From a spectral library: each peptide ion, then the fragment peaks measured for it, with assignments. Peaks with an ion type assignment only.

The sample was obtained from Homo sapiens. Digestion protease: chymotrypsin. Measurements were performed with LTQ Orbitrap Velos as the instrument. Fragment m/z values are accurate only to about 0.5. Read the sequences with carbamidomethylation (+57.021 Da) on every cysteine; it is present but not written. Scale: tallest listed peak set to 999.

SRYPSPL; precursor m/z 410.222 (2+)
```
1. 229.19,645 y2
2. 244.18,34 b2
3. 344.83,278 b6(2+)
4. 401.37,772 p-H2O(2+)
5. 504.29,23 b4
6. 573.29,38 b5-H2O
7. 576.38,40 y5
8. 591.28,999 b5
9. 592.28,148 b5 M+1
```
Confidence in the match: confident

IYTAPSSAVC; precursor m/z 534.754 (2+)
```
1. 179.06,119 y1
2. 449.26,298 b4
3. 523.33,201 y5
4. 525.85,816 p-H2O(2+)
5. 620.29,999 y6
6. 691.24,96 y7
7. 720.42,94 b7
8. 791.50,261 b8
9. 872.43,162 b9-H2O
10. 890.52,611 b9
```
Confidence in the match: confident